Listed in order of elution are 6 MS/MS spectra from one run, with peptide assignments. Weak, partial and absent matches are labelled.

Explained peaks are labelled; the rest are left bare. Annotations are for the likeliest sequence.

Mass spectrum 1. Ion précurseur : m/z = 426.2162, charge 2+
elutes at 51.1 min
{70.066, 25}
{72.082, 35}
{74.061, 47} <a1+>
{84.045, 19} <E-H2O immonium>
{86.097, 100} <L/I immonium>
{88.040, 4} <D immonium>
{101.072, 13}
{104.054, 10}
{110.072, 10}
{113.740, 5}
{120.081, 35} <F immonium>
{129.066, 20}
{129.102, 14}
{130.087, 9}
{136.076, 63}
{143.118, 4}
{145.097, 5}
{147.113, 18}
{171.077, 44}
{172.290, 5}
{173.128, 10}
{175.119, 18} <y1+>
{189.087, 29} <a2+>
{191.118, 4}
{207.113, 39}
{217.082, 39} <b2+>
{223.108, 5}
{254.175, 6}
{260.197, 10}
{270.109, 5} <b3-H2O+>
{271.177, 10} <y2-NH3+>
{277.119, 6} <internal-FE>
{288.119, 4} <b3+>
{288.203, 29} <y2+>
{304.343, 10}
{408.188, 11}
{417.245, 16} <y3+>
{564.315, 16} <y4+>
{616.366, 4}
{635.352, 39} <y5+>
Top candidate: TDAFELR
Probability correct: 0.99
Theoretical neutral mass: 850.4185 Da

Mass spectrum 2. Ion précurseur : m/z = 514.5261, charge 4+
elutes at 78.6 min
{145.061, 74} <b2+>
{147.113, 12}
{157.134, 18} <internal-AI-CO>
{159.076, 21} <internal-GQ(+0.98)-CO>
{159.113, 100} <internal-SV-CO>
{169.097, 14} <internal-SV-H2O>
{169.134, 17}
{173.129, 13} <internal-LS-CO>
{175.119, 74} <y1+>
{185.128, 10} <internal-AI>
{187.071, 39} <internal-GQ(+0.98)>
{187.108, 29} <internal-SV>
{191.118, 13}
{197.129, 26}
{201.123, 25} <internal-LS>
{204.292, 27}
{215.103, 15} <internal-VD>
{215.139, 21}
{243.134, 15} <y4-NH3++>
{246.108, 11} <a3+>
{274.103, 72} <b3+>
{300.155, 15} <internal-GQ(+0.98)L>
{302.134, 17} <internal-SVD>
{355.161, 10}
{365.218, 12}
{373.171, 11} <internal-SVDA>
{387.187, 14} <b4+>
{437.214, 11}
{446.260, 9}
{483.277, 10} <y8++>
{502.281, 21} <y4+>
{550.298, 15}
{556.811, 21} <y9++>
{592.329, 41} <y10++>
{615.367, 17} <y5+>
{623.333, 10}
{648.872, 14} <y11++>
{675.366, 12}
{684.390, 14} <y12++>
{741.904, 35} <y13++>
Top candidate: SGQ(+0.98)LSVDAIAFGHRLPMVR
Probability correct: 0.98
Theoretical neutral mass: 2054.0731 Da

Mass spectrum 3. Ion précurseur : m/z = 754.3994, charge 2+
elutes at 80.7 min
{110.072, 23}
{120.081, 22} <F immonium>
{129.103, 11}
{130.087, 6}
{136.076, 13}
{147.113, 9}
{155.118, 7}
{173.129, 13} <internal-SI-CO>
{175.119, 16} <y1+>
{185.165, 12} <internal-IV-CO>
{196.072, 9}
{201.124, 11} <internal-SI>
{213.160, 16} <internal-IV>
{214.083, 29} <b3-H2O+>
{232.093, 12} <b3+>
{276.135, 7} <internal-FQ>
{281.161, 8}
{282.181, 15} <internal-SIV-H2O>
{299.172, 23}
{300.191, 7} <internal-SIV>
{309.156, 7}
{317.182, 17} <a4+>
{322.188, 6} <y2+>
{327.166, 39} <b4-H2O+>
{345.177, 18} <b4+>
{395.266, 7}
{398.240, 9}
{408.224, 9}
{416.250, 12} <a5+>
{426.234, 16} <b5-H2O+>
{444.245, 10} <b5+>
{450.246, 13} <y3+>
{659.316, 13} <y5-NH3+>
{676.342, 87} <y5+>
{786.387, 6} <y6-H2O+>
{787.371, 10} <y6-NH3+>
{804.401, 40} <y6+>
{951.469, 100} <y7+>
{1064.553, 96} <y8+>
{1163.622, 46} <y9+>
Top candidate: GSSIVLFQPEQFR
Probability correct: 0.75

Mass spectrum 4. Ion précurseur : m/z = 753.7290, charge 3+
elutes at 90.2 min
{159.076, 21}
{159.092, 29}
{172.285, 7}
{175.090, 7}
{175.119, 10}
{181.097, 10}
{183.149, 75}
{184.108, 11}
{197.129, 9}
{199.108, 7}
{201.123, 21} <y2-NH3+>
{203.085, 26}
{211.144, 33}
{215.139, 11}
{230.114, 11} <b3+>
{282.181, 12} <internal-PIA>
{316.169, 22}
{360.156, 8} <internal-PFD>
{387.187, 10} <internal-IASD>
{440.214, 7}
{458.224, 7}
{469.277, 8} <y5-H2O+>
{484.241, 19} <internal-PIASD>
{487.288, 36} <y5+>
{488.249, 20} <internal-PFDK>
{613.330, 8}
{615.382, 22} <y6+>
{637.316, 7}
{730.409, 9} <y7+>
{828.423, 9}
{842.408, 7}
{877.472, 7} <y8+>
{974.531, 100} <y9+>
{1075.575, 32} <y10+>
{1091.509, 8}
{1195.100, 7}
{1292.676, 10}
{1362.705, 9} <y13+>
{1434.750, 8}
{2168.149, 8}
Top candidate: AGTPIASDIAACITPFDKPATAK
Probability correct: 0.90
Theoretical neutral mass: 2258.1617 Da

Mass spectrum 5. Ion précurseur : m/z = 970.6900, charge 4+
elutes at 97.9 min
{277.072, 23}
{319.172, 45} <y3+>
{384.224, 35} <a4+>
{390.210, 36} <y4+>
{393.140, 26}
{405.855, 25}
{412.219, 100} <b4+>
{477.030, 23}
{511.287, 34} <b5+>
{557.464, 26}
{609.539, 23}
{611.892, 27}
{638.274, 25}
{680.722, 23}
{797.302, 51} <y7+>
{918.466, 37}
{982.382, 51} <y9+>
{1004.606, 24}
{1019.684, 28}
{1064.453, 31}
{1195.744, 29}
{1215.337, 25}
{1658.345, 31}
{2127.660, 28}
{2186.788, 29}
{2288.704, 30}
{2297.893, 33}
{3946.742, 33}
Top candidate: SPNIVLADSDLDYAVEYSHSALFFNQGQC(+57.02)C(+57.02)SAGSR selected as M+1
Probability correct: 0.55

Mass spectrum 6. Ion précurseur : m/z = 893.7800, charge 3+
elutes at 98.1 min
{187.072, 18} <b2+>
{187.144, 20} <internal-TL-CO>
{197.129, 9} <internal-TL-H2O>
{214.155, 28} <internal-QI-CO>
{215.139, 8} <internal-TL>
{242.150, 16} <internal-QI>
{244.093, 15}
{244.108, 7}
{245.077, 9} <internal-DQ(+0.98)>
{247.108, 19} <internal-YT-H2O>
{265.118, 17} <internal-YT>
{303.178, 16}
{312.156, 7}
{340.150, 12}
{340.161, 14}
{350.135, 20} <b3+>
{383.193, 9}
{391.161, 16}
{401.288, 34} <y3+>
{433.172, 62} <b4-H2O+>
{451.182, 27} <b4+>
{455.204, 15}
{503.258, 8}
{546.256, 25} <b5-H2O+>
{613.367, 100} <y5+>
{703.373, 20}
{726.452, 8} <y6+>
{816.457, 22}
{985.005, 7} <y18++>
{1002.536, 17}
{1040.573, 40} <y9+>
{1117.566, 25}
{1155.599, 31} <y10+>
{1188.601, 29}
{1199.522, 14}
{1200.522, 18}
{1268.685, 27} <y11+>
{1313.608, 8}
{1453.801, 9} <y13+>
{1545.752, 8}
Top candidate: DAYTLFDQ(+0.98)VGDGKIDGEQIPDLLR
Probability correct: 0.70
Runners-up: DAYTLFDQVGDGKIDGEQIPDLLR selected as M+1, probability 0.20

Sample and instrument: Digested with trypsin. Spectra from Q Exactive.